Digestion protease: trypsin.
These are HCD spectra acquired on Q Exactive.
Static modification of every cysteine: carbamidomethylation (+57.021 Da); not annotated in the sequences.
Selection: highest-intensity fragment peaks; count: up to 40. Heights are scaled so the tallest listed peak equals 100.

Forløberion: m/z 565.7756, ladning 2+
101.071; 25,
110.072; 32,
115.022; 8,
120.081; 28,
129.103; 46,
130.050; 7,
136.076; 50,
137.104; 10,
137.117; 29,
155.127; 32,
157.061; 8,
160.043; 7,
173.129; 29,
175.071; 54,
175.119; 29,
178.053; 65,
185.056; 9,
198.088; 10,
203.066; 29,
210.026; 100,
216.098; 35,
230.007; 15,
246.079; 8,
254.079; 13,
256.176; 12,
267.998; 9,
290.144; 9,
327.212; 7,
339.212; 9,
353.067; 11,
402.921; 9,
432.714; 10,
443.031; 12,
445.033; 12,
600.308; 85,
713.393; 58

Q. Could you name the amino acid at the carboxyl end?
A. Lysine (K).

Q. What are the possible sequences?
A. DSSQLGTDATK[Label:13C(6)15N(2)] (prob. 0.99)

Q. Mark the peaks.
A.
ion	m/z
y6	600.308
y7	713.393
a2	175.071
y1	155.127
y1-H2O	137.117
b2	203.066
imm Q	101.071
y2	256.176
b2-H2O	185.056
y3	327.212

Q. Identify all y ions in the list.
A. y1, y2, y3, y6 and y7.